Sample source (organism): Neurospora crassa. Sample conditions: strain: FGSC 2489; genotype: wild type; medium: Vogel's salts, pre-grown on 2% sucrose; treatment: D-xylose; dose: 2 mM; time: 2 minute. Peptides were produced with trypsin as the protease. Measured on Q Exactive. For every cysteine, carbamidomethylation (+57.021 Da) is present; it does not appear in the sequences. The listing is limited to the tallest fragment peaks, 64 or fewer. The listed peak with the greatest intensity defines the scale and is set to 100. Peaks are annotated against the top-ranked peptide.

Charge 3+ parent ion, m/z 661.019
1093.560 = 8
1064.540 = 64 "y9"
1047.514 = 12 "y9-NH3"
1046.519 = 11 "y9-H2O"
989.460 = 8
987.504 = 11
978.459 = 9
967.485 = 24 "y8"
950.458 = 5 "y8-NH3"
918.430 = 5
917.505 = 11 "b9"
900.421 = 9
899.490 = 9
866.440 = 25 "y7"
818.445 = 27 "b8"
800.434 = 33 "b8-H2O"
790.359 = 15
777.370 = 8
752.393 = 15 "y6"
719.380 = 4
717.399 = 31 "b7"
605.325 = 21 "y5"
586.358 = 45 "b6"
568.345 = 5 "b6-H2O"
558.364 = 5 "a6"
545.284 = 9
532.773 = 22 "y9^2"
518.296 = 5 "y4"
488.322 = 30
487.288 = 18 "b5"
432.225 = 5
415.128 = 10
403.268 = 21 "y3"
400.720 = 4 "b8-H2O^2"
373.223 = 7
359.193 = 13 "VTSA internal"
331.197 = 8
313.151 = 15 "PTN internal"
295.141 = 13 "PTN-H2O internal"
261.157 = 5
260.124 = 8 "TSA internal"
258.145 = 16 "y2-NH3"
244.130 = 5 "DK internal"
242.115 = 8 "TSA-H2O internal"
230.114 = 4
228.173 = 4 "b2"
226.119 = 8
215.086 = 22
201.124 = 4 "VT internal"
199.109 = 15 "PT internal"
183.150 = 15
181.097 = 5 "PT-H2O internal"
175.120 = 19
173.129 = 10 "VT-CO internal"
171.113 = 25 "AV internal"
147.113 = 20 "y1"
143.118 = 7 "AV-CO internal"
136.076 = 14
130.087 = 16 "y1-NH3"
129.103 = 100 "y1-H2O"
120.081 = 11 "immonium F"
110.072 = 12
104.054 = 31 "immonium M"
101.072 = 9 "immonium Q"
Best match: KVTSAVMTVPTNFSDKQK, probability 0.99
Molecular formula: C86H145N23O28S; Calculated mass: 1980.0350 Da; Bonds covered: 13 of 17; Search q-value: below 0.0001; Source protein: Chaperone dnaK (NCU00692, Q7SHW2); Protein positions: 147-164; Precursor neutral mass: 1980.035 Da; Stretches of unproven order: K1-V2, T3-A5, K16-Q17